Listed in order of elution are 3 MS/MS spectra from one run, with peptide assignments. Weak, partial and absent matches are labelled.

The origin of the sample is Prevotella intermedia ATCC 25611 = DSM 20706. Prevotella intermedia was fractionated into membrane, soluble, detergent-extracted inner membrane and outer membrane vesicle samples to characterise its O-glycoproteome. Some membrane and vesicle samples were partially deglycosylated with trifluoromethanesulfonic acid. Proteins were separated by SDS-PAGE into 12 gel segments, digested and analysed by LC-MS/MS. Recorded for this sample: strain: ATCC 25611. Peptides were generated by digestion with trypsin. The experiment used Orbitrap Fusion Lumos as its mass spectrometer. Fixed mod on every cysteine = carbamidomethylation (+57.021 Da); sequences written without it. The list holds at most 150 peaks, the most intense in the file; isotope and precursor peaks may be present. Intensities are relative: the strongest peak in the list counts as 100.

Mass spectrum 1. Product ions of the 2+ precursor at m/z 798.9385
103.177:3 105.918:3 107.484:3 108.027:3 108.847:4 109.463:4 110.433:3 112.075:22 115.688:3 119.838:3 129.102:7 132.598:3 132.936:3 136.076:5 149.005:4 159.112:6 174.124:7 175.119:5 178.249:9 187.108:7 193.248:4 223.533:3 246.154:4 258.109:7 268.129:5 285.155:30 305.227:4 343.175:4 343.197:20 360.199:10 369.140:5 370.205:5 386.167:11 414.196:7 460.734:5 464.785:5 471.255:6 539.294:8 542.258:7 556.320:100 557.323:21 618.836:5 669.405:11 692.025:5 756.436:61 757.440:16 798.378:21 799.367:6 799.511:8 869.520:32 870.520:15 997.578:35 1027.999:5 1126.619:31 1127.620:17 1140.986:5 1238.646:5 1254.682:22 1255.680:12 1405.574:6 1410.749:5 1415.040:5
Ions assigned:
- a2, 159.112
- y1, 175.119
- b2, 187.108
- y2, 246.154
- internal QE, 258.109
- internal K(fo)Q, 285.155
- y3-NH3, 343.175
- b3, 343.197
- y3, 360.199
- y7-NH3++, 370.205
- internal QEQ, 386.167
- internal K(fo)QE, 414.196
- b4, 471.255
- y5-NH3, 539.294
- internal K(fo)QEQ, 542.258
- y5, 556.320
- y5 13C, 557.323
- y11-H2O++, 618.836
- y6, 669.405
- y7, 756.436
- y7 13C, 757.440
- y8, 869.520
- y8 13C, 870.520
- y9, 997.578
- y10, 1126.619
- y10 13C, 1127.620
- y11, 1254.682
- y11 13C, 1255.680
Call: SVK(fo)QEQLSIPVNAR
ID confidence: leaning, 70%
Runners-up: SVK(fo)QEQISIPVNAR, doubtful, 20%

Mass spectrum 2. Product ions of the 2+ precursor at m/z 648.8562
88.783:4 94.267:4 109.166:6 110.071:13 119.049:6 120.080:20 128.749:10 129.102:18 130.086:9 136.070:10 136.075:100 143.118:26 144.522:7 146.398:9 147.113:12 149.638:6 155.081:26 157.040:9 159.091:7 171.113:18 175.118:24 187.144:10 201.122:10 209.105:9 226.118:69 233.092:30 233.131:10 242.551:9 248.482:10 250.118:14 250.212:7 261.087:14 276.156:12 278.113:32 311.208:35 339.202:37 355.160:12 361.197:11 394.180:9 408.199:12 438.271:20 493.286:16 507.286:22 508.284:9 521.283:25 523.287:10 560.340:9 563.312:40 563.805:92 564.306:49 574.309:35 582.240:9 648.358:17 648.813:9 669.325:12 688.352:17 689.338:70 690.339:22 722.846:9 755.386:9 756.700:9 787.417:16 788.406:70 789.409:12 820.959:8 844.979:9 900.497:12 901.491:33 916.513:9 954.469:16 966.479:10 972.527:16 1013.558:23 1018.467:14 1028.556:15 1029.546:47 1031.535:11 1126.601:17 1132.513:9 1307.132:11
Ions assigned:
- a2, 143.118
- Imm-W, 159.091
- b2, 171.113
- y1, 175.118
- internal PGA, 226.118
- internal IPGA, 339.202
- y2, 361.197
- internal PGAIV, 438.271
- y10++, 563.805
- y10++ 13C, 564.306
- y4, 574.309
- y5, 689.338
- y5 13C, 690.339
- y6, 788.406
- y6 13C, 789.409
- y7, 901.491
- y8, 972.527
- y9, 1029.546
- y10, 1126.601
Call: GIPGAIVN(deam)NVWR
ID confidence: fairly confident, 95%
Runners-up: none

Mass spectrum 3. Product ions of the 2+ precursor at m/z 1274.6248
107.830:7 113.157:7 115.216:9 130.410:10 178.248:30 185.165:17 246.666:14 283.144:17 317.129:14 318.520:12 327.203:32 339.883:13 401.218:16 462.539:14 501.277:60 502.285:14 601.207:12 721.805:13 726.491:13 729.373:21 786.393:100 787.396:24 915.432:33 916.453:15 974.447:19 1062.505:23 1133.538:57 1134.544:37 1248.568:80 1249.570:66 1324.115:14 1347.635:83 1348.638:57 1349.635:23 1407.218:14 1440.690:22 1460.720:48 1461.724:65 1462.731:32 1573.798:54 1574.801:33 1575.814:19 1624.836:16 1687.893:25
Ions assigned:
- a2, 185.165
- internal NMA, 317.129
- b3, 327.203
- y4, 501.277
- y4 13C, 502.285
- y6, 729.373
- y7, 786.393
- y7 13C, 787.396
- y8, 915.432
- b9, 974.447
- y9, 1062.505
- y10, 1133.538
- y10 13C, 1134.544
- y11, 1248.568
- y11 13C, 1249.570
- y12, 1347.635
- y12 13C, 1348.638
- y12 13C2, 1349.635
- y13, 1460.720
- y13 13C, 1461.724
- y13 13C2, 1462.731
- y14, 1573.798
- y14 13C, 1574.801
- y14 13C2, 1575.814
Call: VLNMADGCLLLVDAFEGPMPQTR via the M+1 peak
ID confidence: confident, 99%
Runners-up: none